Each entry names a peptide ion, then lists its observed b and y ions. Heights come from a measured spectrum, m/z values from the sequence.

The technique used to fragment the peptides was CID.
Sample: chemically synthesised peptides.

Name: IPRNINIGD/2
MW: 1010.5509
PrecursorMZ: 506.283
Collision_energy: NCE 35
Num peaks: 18
191.066 20 y2
211.144 3 b2
304.150 22 y3
354.711 69 b6++
367.245 4 b3
401.214 3 y7++
411.253 53 b7++
418.193 15 y4
439.764 62 b8++
449.741 40 y8++
481.288 7 b4
594.372 21 b5
645.320 3 y6
708.415 100 b6
801.421 4 y7
821.499 45 b7
878.521 5 b8
898.474 11 y8

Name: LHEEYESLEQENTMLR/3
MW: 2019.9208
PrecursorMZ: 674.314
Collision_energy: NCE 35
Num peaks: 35
251.150 4 b2
288.203 31 y2
317.671 2 y5++
380.193 4 b3
382.192 2 y6++
401.174 4 b6++
419.243 35 y3
444.690 5 b7++
446.221 28 y7++
501.232 32 b8++
509.235 9 b4
510.743 15 y8++
520.291 31 y4
565.754 100 b9++
567.285 24 y9++
610.801 15 y10++
629.783 82 b10++
634.334 76 y5
694.304 84 b11++
751.326 38 b12++
756.854 3 y12++
763.377 66 y6
801.341 57 b6
821.375 2 y13++
867.370 41 b14++
885.896 5 y14++
888.373 29 b7
891.435 69 y7
923.912 70 b15++
1001.457 48 b8
1020.478 27 y8
1130.500 34 b9
1133.562 2 y9
1258.559 6 b10
1387.601 2 b11

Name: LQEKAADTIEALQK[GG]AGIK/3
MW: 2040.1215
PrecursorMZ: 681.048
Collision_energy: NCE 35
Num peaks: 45
242.150 12 b2
260.197 8 y2
285.666 3 b5++
315.700 3 y5++
317.218 36 y3
371.193 20 b3
378.698 1 b7++
379.730 4 y6++
388.255 40 y4
429.222 17 b8++
436.272 17 y7++
471.790 48 y8++
485.764 11 b9++
499.287 10 b4
536.311 23 y9++
550.285 49 b10++
570.325 15 b5
585.804 61 b11++
592.854 22 y10++
630.393 73 y5
641.362 19 b6
642.346 26 b12++
643.377 87 y11++
706.375 13 b13++
736.409 11 y13++
756.389 28 b7
758.452 74 y6
771.928 23 y14++
827.444 38 b14++
835.975 26 y15++
857.436 30 b8
862.963 25 b15++
871.536 55 y7
891.473 34 b16++
900.497 89 y16++
942.573 40 y8
948.015 100 b17++
964.526 9 y17++
970.520 30 b9
1071.616 24 y9
1099.563 20 b10
1170.600 26 b11
1283.684 16 b12
1285.747 1 y11
1411.743 10 b13

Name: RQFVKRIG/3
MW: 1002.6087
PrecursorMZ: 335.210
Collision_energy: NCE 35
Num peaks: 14
189.123 2 y2
216.621 2 b3++
237.163 4 y4++
285.167 33 b2
286.698 12 y5++
330.203 7 b5++
345.224 18 y3
360.232 5 y6++
408.254 7 b6++
432.235 61 b3
473.319 100 y4
531.304 9 b4
572.388 8 y5
719.456 2 y6

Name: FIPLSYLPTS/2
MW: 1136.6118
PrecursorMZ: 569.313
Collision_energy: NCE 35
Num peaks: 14
207.098 1 y2
261.160 4 b2
304.150 16 y3
358.213 2 b3
417.234 94 y4
471.297 4 b4
558.329 7 b5
580.298 4 y5
667.330 2 y6
721.392 100 b6
834.476 29 b7
877.467 9 y8
931.529 2 b8
1032.576 4 b9

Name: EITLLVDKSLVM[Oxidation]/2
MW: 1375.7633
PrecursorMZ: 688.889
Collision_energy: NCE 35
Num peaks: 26
243.134 2 b2
265.122 21 y2
344.182 5 b3
378.206 4 y3
456.774 2 b8++
457.266 13 b4
465.238 7 y4
500.290 3 b9++
517.302 2 y9++
556.832 8 b10++
567.826 8 y10++
570.350 29 b5
593.333 18 y5
606.366 9 b11++
624.368 4 y11++
669.418 27 b6
708.360 78 y6
784.445 9 b7
807.428 100 y7
912.540 9 b8
920.512 49 y8
999.572 8 b9
1033.596 12 y9
1112.656 43 b10
1134.644 11 y10
1211.725 81 b11

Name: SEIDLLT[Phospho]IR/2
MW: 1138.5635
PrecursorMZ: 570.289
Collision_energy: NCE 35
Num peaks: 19
175.119 21 y1
217.082 45 b2
288.203 28 y2
291.654 1 y4++
330.166 31 b3
348.196 8 y5++
405.710 22 y6++
445.193 28 b4
462.252 61 y7++
469.217 100 y3
526.773 40 y8++
558.277 94 b5
582.301 57 y4
671.361 59 b6
695.385 25 y5
810.412 86 y6
852.375 8 b7
923.496 67 y7
965.459 33 b8

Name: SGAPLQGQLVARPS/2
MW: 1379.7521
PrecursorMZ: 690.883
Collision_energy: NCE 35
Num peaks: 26
203.103 6 y2
313.151 1 b4
359.204 18 y3
426.235 5 b5
430.241 30 y4
478.270 1 y9++
529.309 23 y5
534.812 3 y10++
554.293 12 b6
583.338 100 y11++
589.836 71 b12++
611.315 5 b7
618.857 13 y12++
638.362 21 b13++
642.393 11 y6
647.367 5 y13++
739.373 4 b8
770.452 5 y7
827.473 31 y8
852.457 11 b9
951.526 24 b10
955.532 14 y9
1022.563 19 b11
1068.616 3 y10
1165.669 3 y11
1178.664 41 b12

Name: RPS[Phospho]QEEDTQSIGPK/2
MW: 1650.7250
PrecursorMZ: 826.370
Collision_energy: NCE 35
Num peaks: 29
244.166 3 y2
254.161 48 b2
301.187 13 y3
414.271 7 y4
423.222 2 y8++
487.743 1 y9++
501.303 12 y5
512.193 2 b8++
549.218 2 b4
576.222 2 b9++
616.294 1 y11++
629.362 4 y6
676.280 2 b11++
678.261 7 b5
704.791 1 b12++
730.409 44 y7
748.319 2 y13++
753.317 5 b13++
807.303 8 b6
845.436 9 y8
922.330 15 b7
974.479 10 y9
1023.378 1 b8
1103.521 11 y10
1151.437 3 b9
1231.580 11 y11
1351.553 3 b11
1398.578 100 y12
1408.574 3 b12

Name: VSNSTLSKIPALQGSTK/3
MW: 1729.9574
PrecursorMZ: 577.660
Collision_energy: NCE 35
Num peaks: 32
187.108 1 b2
248.160 1 y2
335.193 1 y3
388.183 2 b4
392.214 7 y4
401.227 99 y8++
409.224 12 b8++
457.769 14 y9++
465.766 29 b9++
489.230 3 b5
514.293 5 b10++
520.273 7 y5
521.816 2 y10++
549.811 10 b11++
565.332 8 y11++
602.314 3 b6
606.353 6 b12++
621.874 18 y12++
633.357 8 y6
670.383 9 b13++
672.398 9 y13++
689.346 2 b7
698.893 2 b14++
704.394 8 y7
715.914 3 y14++
742.409 4 b15++
772.936 24 y15++
792.933 5 b16++
801.446 100 y8
816.452 10 y16++
817.441 23 b8
930.525 35 b9